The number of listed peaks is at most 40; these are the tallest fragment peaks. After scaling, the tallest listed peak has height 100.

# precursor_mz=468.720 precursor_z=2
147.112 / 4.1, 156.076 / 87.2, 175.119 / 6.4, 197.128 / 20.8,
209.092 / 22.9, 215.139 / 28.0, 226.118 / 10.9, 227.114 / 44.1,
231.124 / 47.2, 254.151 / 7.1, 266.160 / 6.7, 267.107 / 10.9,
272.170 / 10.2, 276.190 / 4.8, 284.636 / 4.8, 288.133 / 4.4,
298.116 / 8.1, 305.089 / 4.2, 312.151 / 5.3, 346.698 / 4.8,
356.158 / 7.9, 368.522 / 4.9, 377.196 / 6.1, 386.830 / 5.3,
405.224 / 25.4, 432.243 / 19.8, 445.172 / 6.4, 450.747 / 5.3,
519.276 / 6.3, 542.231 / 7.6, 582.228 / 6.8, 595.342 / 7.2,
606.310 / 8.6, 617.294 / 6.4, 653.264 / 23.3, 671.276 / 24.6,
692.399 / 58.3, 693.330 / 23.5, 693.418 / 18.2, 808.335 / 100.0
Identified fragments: 156.076 (y1); 227.114 (y2); 266.160 (b2); 267.107 (internal-HE); 356.158 (y3); 377.196 (b3-H2O); 445.172 (internal-EWE); 542.231 (y4); 582.228 (internal-HEWE); 653.264 (y5-H2O); 671.276 (y5); 808.335 (y6)
ID: KHEWEAH
Confidence in the match: 0.99
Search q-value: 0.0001
Source protein: Spectrin beta chain, non-erythrocytic 1 (SPTBN1, Q01082)
Organism: Homo sapiens
Observed mass: 935.425 Da
Peptide ends: one end was not made by the enzyme
Order taken from the database: none

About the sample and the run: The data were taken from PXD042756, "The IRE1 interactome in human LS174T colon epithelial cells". The sample derives from Homo sapiens. Conditions of this sample: strain: LS174T; material: colon epithelial cell line. Proteolysis: trypsin. Instrument = Q Exactive. Processing: isotope clusters collapsed and converted to charge 1; other peaks left as measured.